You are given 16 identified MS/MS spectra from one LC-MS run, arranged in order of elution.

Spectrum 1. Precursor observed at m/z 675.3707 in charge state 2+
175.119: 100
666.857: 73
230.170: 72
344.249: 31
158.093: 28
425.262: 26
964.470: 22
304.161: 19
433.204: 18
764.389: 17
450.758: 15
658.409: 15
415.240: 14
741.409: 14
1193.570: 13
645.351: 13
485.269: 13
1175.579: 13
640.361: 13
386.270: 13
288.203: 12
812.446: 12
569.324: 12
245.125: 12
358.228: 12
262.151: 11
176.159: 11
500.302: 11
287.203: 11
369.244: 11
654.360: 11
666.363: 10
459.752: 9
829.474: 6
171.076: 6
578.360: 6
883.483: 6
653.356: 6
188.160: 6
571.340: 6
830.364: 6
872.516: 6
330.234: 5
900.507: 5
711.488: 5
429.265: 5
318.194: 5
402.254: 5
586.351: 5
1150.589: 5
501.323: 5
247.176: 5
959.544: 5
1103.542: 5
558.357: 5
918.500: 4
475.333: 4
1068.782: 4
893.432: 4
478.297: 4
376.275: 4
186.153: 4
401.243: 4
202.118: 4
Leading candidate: [TMT6plex]-RAEATAASTSR
Confidence: 99%
Peaks accounted for: 175.119 = y1+; 666.857 = precursor-NH3++; 230.170 = cleaved tag; 158.093 = y1-NH3+; 964.470 = y10+; 433.204 = y4-NH3+; 764.389 = y8+; 450.758 = b7++; 415.240 = b6++; 741.409 = b5-NH3+; 485.269 = b8-H2O++; 640.361 = b4-NH3+; 386.270 = b1+; 812.446 = b6-NH3+; 569.324 = b3-NH3+; 245.125 = y2-NH3+; 262.151 = y2+; 666.363 = precursor-H2O++; 829.474 = b6+; 883.483 = b7-NH3+; 872.516 = a7+; 900.507 = b7+; 586.351 = b3+; 558.357 = a3+; 893.432 = y9+

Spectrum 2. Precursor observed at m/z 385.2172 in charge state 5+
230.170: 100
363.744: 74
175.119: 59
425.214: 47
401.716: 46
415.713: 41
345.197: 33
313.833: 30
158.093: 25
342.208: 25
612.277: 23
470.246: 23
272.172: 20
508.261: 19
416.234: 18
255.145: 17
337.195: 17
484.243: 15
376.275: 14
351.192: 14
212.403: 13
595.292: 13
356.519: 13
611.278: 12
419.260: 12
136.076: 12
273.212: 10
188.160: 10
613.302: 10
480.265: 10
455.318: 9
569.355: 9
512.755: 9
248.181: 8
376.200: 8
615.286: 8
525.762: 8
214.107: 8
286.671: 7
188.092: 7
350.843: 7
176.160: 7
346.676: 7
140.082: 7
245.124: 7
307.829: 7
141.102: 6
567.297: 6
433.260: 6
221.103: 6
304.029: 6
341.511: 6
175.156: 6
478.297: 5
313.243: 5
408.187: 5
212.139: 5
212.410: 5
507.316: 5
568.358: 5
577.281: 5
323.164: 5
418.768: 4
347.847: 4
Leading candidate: [TMT6plex]-ADREEHTQPK[TMT6plex]PR
Confidence: 99%
Peaks accounted for: 230.170 = cleaved tag; 363.744 = y4++; 175.119 = y1+; 415.713 = b5++; 158.093 = y1-NH3+; 272.172 = y2+; 416.234 = b2+; 255.145 = y2-NH3+; 484.243 = b6++; 351.192 = b4++; 419.260 = y5-NH3++; 273.212 = a1+; 525.762 = b7-H2O++; 286.671 = b3++; 478.297 = y6++; 323.164 = b6+++

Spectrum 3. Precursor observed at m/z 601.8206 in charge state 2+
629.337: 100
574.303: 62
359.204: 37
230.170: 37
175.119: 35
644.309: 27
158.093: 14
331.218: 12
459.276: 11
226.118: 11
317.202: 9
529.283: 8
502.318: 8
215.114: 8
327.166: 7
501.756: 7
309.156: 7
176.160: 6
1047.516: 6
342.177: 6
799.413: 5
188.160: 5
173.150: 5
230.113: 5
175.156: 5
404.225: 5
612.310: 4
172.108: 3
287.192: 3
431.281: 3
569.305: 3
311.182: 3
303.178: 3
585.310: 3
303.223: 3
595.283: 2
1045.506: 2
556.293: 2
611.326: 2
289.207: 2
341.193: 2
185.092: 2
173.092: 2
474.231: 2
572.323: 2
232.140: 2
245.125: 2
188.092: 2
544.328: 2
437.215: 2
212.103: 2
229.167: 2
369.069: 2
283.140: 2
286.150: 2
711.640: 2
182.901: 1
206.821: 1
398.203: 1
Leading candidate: [TMT6plex]-TQDPQTAGR
Confidence: 99%
Peaks accounted for: 629.337 = y6+; 574.303 = b3+; 230.170 = cleaved tag; 175.119 = y1+; 158.093 = y1-NH3+; 331.218 = b1+; 459.276 = b2+; 226.118 = internal PQ; 215.114 = y2-NH3+; 327.166 = internal PQT; 309.156 = internal PQT-H2O; 799.413 = b5+; 230.113 = internal QT; 404.225 = y4+; 612.310 = y6-NH3+; 431.281 = a2+; 303.178 = y3+; 303.223 = a1+; 556.293 = b3-H2O+; 611.326 = y6-H2O+; 173.092 = internal TA; 232.140 = y2+; 212.103 = internal QT-H2O; 286.150 = y3-NH3+; 398.203 = internal PQTA

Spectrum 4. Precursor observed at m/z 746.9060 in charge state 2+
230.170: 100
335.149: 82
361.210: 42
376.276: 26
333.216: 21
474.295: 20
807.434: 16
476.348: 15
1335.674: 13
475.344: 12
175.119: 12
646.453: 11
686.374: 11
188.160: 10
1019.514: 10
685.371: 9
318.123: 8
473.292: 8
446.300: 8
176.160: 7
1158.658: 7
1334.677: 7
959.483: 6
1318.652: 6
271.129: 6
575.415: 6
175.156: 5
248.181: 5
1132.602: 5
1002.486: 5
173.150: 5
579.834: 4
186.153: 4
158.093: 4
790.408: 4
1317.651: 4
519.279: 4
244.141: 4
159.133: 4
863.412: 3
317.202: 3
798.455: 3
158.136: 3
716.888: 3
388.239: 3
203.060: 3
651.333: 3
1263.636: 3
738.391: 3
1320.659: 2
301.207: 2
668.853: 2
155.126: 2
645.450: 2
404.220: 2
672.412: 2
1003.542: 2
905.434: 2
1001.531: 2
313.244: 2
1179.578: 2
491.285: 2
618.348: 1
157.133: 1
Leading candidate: [TMT6plex]-MLPDK[TMT6plex]DC[Carbamidomethyl]R
Confidence: 99%
Peaks accounted for: 230.170 = cleaved tag; 335.149 = y2+; 361.210 = b1+; 333.216 = a1+; 474.295 = b2+; 807.434 = y4+; 175.119 = y1+; 686.374 = b4+; 1019.514 = y6+; 685.371 = internal PDK[TMT6plex]D; 318.123 = y2-NH3+; 473.292 = internal DK[TMT6plex]; 446.300 = a2+; 1158.658 = b6+; 1132.602 = y7+; 1002.486 = y6-NH3+; 579.834 = b6++; 158.093 = y1-NH3+; 790.408 = y4-NH3+; 651.333 = b7-NH3++; 738.391 = precursor-NH3++; 404.220 = y4++; 905.434 = y5-NH3+

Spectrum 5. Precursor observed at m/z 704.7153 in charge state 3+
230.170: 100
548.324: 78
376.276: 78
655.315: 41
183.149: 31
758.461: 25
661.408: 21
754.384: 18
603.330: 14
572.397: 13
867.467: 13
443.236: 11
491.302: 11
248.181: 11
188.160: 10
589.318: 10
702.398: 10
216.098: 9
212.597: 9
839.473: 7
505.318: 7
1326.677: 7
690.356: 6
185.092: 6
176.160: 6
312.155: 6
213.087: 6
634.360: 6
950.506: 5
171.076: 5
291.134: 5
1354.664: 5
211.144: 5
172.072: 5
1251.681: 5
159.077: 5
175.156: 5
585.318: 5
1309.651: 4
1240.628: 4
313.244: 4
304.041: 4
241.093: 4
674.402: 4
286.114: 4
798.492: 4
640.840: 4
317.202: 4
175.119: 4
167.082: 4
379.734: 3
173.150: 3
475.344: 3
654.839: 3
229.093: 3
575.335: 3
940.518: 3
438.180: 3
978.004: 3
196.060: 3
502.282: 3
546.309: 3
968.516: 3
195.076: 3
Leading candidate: [TMT6plex]-SMEK[TMT6plex]ENMAVEEK[TMT6plex]
Confidence: 99%
Peaks accounted for: 230.170 = cleaved tag; 376.276 = y1+; 589.318 = b6++; 505.318 = y2+; 690.356 = b8++; 634.360 = y3+; 317.202 = b1+; 654.839 = b7++

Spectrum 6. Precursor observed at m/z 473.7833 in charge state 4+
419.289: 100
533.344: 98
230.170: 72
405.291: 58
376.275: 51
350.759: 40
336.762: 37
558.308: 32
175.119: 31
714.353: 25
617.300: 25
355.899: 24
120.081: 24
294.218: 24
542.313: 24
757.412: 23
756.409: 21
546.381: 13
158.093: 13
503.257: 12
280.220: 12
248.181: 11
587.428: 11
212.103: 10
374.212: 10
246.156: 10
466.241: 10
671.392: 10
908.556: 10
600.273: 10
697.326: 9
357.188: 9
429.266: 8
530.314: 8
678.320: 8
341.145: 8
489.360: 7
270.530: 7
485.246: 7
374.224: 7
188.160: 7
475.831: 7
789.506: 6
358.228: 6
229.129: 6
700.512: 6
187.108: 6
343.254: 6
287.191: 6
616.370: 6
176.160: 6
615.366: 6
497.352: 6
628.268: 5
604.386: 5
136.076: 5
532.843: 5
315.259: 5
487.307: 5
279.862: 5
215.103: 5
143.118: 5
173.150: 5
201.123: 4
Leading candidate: [TMT6plex]-K[TMT6plex]IHIDLPNEQAR
Confidence: 99%
Peaks accounted for: 419.289 = b3++; 533.344 = b5++; 230.170 = cleaved tag; 350.759 = b2++; 175.119 = y1+; 714.353 = y6+; 617.300 = y5+; 355.899 = b5+++; 294.218 = b1++; 158.093 = y1-NH3+; 503.257 = y4+; 587.428 = b1+; 212.103 = internal PN; 374.212 = y3+; 246.156 = y2+; 600.273 = y5-NH3+; 697.326 = y6-NH3+; 357.188 = y3-NH3+; 341.145 = internal PNE; 485.246 = y4-H2O+; 475.831 = b4++; 229.129 = y2-NH3+; 700.512 = b2+; 279.862 = b3+++

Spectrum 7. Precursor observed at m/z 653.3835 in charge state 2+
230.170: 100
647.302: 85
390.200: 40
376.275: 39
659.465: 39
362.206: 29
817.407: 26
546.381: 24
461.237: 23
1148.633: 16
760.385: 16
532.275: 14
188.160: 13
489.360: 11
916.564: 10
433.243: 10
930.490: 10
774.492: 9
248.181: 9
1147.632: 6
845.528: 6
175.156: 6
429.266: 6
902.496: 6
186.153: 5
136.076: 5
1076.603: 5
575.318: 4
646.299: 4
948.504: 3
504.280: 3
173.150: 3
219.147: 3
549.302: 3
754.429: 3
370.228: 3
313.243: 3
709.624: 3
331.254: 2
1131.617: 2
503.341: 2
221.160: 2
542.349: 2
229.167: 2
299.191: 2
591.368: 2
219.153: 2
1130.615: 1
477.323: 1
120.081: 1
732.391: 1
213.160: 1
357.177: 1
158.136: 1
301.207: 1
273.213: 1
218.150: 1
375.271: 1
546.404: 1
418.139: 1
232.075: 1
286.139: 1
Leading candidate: [TMT6plex]-C[Carbamidomethyl]AADLGLK[TMT6plex]
Confidence: 99%
Peaks accounted for: 230.170 = cleaved tag; 647.302 = b4+; 390.200 = b1+; 376.275 = y1+; 659.465 = y4+; 362.206 = a1+; 817.407 = b6+; 546.381 = y3+; 461.237 = b2+; 760.385 = b5+; 532.275 = b3+; 489.360 = y2+; 916.564 = y7+; 433.243 = a2+; 930.490 = b7+; 774.492 = y5+; 845.528 = y6+; 902.496 = a7+; 504.280 = a3+; 732.391 = a5+; 357.177 = internal ADLG; 286.139 = internal DLG

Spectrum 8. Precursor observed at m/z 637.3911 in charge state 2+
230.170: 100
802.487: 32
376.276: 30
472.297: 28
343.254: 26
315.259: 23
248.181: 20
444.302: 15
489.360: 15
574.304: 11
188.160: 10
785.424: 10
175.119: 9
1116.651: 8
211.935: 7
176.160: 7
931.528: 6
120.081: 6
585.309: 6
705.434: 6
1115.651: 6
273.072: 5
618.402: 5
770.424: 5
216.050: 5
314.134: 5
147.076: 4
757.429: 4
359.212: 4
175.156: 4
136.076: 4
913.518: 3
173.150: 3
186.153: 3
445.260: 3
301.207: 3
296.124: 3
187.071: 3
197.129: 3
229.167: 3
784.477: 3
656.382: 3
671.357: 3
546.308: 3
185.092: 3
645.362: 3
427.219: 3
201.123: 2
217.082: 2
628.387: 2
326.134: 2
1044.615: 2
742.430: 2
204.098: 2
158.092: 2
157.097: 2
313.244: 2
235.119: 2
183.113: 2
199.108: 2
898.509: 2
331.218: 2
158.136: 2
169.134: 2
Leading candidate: [TMT6plex]-LEPSELK[TMT6plex]
Confidence: 99%
Peaks accounted for: 230.170 = cleaved tag; 802.487 = y5+; 376.276 = y1+; 472.297 = b2+; 343.254 = b1+; 315.259 = a1+; 444.302 = a2+; 489.360 = y2+; 785.424 = b5+; 931.528 = y6+; 705.434 = y4+; 618.402 = y3+; 314.134 = internal EPS; 757.429 = a5+; 913.518 = y6-H2O+; 296.124 = internal EPS-H2O; 784.477 = y5-H2O+; 656.382 = b4+; 185.092 = internal PS; 427.219 = internal PSEL; 217.082 = internal SE; 628.387 = precursor-H2O++; 157.097 = internal PS-CO; 898.509 = b6+

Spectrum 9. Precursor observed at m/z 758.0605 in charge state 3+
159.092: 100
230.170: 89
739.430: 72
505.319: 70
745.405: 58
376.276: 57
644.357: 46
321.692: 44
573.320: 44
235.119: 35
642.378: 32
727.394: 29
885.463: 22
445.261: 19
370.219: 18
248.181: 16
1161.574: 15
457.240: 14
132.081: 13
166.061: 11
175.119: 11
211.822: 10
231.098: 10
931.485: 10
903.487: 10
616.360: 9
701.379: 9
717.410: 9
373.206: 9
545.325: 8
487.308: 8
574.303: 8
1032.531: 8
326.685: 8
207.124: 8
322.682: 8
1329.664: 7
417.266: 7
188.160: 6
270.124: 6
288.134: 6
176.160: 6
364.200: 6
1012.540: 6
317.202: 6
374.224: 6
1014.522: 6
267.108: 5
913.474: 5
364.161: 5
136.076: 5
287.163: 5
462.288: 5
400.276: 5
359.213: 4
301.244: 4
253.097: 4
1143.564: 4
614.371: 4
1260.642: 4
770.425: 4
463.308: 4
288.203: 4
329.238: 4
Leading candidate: [TMT6plex]-SGAQATWTEVSWPHEK[TMT6plex]
Confidence: 99%
Peaks accounted for: 159.092 = Imm-W; 230.170 = cleaved tag; 739.430 = y4+; 505.319 = y2+; 745.405 = b6+; 376.276 = y1+; 644.357 = b5+; 321.692 = y3++; 573.320 = b4+; 235.119 = internal PH; 642.378 = y3+; 727.394 = b6-H2O+; 445.261 = b3+; 370.219 = y4++; 1161.574 = b9+; 231.098 = internal TE; 931.485 = b7+; 903.487 = a7+; 616.360 = a5+; 717.410 = a6+; 545.325 = a4+; 487.308 = y2-H2O+; 1032.531 = b8+; 207.124 = internal PH-CO; 1329.664 = b11-H2O+; 417.266 = a3+; 270.124 = internal TW-H2O; 288.134 = internal TW; 1012.540 = y6+; 317.202 = b1+; 374.224 = b2+; 1014.522 = b8-H2O+; 267.108 = internal HE; 913.474 = b7-H2O+; 364.161 = internal PHE; 1143.564 = b9-H2O+; 1260.642 = b10+

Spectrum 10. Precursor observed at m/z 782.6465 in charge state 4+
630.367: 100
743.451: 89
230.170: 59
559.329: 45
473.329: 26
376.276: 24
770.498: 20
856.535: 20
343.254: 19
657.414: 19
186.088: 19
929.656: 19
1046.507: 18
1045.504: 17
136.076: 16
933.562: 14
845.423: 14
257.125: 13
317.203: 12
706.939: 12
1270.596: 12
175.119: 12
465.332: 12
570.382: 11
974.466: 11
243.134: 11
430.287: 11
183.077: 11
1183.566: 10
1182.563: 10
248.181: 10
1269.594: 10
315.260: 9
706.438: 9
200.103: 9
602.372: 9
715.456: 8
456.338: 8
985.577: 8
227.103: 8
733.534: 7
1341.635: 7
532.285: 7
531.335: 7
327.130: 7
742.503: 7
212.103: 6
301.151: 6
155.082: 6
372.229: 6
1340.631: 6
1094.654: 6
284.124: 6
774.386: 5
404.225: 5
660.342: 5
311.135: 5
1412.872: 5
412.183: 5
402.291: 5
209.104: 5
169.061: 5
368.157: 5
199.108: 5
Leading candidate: [TMT6plex]-SIEALLEAGQAQDIQASQAEANQQQTR
Confidence: 90%
Peaks accounted for: 630.367 = b4+; 743.451 = b5+; 230.170 = cleaved tag; 559.329 = b3+; 856.535 = b6+; 186.088 = internal GQ; 1046.507 = y9+ isotope; 1045.504 = y9+; 845.423 = y7+; 257.125 = internal QQ; 317.203 = b1+; 175.119 = y1+; 974.466 = y8+; 243.134 = internal IE; 430.287 = b2+; 200.103 = internal QA; 602.372 = a4+; 715.456 = a5+; 985.577 = b7+; 532.285 = y4+; 531.335 = a3+; 774.386 = y6+; 404.225 = y3+; 660.342 = y5+; 402.291 = a2+
Apparently also in the isolation window: [TMT6plex]-LINSLYPEGQAPVK[TMT6plex]K[TMT6plex], 3+, precursor 782.14. Ions: 376.276 = y1+; 456.338 = b2+; 570.382 = b3+; 657.414 = b4+; 733.534 = y2+; 770.498 = b5+; 929.656 = y4+; 933.562 = b6+

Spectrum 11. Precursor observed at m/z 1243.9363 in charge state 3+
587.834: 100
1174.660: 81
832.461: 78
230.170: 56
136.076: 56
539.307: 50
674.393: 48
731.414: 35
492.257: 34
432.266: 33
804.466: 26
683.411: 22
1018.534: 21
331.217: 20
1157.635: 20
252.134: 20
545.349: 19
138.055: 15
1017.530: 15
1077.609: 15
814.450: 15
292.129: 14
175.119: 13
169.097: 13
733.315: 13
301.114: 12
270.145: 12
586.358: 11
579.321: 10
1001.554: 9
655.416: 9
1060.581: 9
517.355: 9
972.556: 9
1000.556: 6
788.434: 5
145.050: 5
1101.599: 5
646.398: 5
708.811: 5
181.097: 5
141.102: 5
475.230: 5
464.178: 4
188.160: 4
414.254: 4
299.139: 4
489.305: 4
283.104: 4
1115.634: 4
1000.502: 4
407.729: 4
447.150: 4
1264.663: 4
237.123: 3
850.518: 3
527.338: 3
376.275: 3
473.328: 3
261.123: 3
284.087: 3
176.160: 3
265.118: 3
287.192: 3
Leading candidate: [TMT6plex]-TTLEGTPATYQGDVYYC[Carbamidomethyl]AGYDPPMK[TMT6plex]PYGR
Confidence: 90%
Peaks accounted for: 587.834 = y8++; 1174.660 = y8+; 832.461 = b6+; 230.170 = cleaved tag; 136.076 = Imm-Y; 539.307 = y7++; 674.393 = b4+; 731.414 = b5+; 492.257 = y4+; 432.266 = b2+; 804.466 = a6+; 683.411 = internal PPMK[TMT6plex]; 331.217 = b1+; 1157.635 = y8-NH3+; 252.134 = internal TPA-H2O; 545.349 = b3+; 1077.609 = y7+; 814.450 = b6-H2O+; 292.129 = internal YQ; 175.119 = y1+; 169.097 = internal PA; 301.114 = internal QGD; 270.145 = internal TPA; 586.358 = internal PMK[TMT6plex]; 579.321 = y8-NH3++; 1060.581 = y7-NH3+; 517.355 = a3+; 972.556 = a8+; 1000.556 = b8+; 1101.599 = b9+; 646.398 = a4+; 141.102 = internal PA-CO; 475.230 = y4-NH3+; 464.178 = internal YQGD; 414.254 = b2-H2O+; 489.305 = internal MK[TMT6plex]; 1264.663 = b10+; 237.123 = internal TY-CO; 527.338 = b3-H2O+; 261.123 = internal PY; 265.118 = internal TY

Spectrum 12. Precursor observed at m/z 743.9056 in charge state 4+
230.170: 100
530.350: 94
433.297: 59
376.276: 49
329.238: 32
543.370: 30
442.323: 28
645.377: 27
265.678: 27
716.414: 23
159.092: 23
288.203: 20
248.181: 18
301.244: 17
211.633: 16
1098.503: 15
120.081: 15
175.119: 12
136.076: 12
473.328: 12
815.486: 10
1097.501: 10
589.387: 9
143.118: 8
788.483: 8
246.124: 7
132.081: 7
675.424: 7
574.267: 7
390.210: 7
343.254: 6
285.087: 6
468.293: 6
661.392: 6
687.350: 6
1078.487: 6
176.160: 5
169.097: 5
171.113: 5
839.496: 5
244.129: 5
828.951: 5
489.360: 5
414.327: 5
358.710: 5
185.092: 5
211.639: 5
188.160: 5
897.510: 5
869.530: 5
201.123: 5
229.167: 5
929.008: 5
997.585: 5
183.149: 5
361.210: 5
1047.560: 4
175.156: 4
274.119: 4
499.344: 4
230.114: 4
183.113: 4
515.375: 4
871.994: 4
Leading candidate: [TMT6plex]-VLTPTQVM[Oxidation]NRPSSISWDGLDPGK[TMT6plex]
Confidence: 99%
Peaks accounted for: 230.170 = cleaved tag; 530.350 = y3+; 433.297 = y2+; 376.276 = y1+; 329.238 = b1+; 543.370 = b3+; 442.323 = b2+; 645.377 = y4+; 265.678 = y3++; 159.092 = Imm-W; 301.244 = a1+; 815.486 = y6+; 143.118 = internal GL-CO; 246.124 = internal SW-CO; 171.113 = internal GL; 828.951 = b13++; 414.327 = a2+; 185.092 = internal PS; 869.530 = b6+; 201.123 = internal SI; 929.008 = b15++; 274.119 = internal SW; 230.114 = internal TQ; 183.113 = internal SI-H2O; 515.375 = a3+

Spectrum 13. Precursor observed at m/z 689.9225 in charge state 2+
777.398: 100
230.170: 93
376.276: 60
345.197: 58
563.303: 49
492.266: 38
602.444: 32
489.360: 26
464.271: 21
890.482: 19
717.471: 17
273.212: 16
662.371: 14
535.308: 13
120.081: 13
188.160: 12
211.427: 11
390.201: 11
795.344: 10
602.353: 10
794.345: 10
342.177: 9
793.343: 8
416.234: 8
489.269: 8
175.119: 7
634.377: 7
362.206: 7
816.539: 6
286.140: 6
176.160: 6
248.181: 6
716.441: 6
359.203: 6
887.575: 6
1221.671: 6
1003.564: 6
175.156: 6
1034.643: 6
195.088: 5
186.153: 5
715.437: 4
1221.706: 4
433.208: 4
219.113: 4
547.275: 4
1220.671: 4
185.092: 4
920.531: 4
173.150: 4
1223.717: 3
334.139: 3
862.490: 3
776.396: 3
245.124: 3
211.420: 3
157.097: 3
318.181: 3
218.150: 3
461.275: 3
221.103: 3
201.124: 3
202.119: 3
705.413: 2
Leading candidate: [TMT6plex]-DFAVDIIK[TMT6plex]
Confidence: 99%
Peaks accounted for: 777.398 = b5+; 230.170 = cleaved tag; 376.276 = y1+; 345.197 = b1+; 563.303 = b3+; 492.266 = b2+; 602.444 = y3+; 489.360 = y2+; 464.271 = a2+; 890.482 = b6+; 717.471 = y4+; 662.371 = b4+; 535.308 = a3+; 120.081 = Imm-F; 634.377 = a4+; 816.539 = y5+; 286.140 = internal AVD; 887.575 = y6+; 1003.564 = b7+; 1034.643 = y7+; 433.208 = internal FAVD; 219.113 = internal FA; 862.490 = a6+; 318.181 = internal FAV

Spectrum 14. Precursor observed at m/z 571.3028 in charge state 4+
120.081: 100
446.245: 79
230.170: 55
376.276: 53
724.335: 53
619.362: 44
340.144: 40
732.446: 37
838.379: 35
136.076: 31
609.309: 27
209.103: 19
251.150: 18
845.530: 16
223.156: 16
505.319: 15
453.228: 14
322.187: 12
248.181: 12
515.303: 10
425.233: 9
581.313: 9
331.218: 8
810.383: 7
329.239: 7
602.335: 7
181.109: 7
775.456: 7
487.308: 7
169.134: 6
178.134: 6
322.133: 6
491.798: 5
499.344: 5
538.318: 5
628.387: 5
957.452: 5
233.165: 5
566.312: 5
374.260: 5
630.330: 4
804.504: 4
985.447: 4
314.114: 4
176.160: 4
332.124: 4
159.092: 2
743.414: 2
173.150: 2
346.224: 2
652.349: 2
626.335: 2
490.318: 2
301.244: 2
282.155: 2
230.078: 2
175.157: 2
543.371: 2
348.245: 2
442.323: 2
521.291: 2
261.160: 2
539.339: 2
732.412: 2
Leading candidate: [TMT6plex]-TDYDNFLMAHLINEK[TMT6plex]
Confidence: 99%
Peaks accounted for: 120.081 = Imm-F; 446.245 = b2+; 230.170 = cleaved tag; 376.276 = y1+; 724.335 = b4+; 619.362 = y3+; 340.144 = internal MAH; 732.446 = y4+; 838.379 = b5+; 136.076 = Imm-Y; 609.309 = b3+; 209.103 = internal AH; 251.150 = internal HL; 845.530 = y5+; 223.156 = internal HL-CO; 505.319 = y2+; 453.228 = internal LMAH; 322.187 = internal AHL; 581.313 = a3+; 331.218 = b1+; 810.383 = a5+; 602.335 = y3-NH3+; 181.109 = internal AH-CO; 487.308 = y2-H2O+; 491.798 = y6++; 957.452 = a6+; 233.165 = internal FL-CO; 985.447 = b6+; 230.078 = internal DN; 261.160 = internal FL

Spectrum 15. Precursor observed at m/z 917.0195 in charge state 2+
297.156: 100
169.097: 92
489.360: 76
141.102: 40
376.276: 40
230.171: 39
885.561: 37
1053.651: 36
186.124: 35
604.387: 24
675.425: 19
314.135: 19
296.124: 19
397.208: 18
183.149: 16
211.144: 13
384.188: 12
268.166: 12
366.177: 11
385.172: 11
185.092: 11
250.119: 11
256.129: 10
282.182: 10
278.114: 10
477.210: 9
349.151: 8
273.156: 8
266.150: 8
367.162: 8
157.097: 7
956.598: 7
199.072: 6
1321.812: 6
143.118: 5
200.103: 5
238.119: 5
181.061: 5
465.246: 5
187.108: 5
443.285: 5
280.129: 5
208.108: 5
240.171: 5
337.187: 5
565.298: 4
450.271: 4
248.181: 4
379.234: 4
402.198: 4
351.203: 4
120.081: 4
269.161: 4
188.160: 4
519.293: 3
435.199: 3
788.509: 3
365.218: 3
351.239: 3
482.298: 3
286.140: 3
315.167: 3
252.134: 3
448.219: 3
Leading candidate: [Acetyl]-SSPAQPAVPAPLADLK[TMT6plex]
Confidence: 99%
Peaks accounted for: 297.156 = internal PAQ; 489.360 = y2+; 376.276 = y1+; 230.171 = cleaved tag; 885.561 = y6+; 1053.651 = y8+; 604.387 = y3+; 675.425 = y4+; 314.135 = b3+; 296.124 = b3-H2O+; 397.208 = internal PLAD; 384.188 = internal SPAQ; 268.166 = internal PAV; 385.172 = b4+; 256.129 = internal SPA; 282.182 = internal APL; 266.150 = internal PAP; 367.162 = b4-H2O+; 956.598 = y7+; 199.072 = b2-H2O+; 238.119 = internal SPA-H2O; 465.246 = internal PAQPA; 565.298 = internal PAPLAD; 450.271 = internal PAPLA; 379.234 = internal PAPL; 788.509 = y5+; 365.218 = internal PAVP; 286.140 = a3+

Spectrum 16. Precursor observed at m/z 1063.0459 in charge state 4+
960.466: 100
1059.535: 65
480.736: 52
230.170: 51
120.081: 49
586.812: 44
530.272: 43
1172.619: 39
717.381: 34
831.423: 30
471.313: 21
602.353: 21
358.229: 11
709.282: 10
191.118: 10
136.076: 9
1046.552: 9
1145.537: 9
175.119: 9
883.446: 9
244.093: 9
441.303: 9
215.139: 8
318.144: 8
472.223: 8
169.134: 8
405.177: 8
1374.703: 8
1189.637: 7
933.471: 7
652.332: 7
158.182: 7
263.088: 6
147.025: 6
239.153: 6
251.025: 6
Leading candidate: [TMT6plex]-QLMDNEVLMAFTSYATIILTK[TMT6plex]MMFMSSATAFQR
Confidence: 90%
Peaks accounted for: 960.466 = b6+; 1059.535 = b7+; 230.170 = cleaved tag; 120.081 = Imm-F; 1172.619 = b8+; 717.381 = b4+; 831.423 = b5+; 471.313 = b2+; 602.353 = b3+; 358.229 = b1+; 136.076 = Imm-Y; 1046.552 = y16++; 1145.537 = y10+; 175.119 = y1+; 244.093 = internal NE; 215.139 = internal TI; 1374.703 = b10+; 933.471 = y14++; 263.088 = internal MM

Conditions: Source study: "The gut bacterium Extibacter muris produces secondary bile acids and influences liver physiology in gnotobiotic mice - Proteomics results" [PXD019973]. Sampled organism(s): Mus musculus. The sample: material: liver. The digestion used trypsin. Instrument: Q Exactive HF.